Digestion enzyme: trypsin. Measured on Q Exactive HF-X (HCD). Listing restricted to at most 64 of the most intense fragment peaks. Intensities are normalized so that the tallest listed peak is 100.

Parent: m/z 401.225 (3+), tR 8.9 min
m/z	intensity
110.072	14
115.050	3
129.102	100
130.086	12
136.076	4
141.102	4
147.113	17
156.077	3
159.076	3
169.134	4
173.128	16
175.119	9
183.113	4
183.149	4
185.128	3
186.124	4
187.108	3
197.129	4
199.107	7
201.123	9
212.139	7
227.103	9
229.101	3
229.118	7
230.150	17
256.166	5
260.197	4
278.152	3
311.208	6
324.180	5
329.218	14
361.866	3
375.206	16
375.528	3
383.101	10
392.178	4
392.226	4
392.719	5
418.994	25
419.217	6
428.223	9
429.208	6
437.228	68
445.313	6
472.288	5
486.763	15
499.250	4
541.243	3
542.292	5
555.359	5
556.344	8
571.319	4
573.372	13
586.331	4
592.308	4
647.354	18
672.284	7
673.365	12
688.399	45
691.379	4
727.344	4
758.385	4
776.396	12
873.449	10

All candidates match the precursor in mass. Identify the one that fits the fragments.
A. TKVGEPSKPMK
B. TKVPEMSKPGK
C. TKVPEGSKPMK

C
Tally of matched b and y ions: 8 for A, 9 for B and 11 for C.

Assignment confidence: near certain
Labelled peaks: y1-18 129.102, y1-17 130.086, y1 147.113, b2-18 212.139, b2 230.150, y2 278.152, b3-18 311.208, y6^2 324.180, b3 329.218, y3 375.206, y8-18^2 428.223, y8^2 437.228, y9^2 486.763, internal PEGSK 499.250, y10-17^2 542.292, y6 647.354, y7-18 758.385, y7 776.396, y8 873.449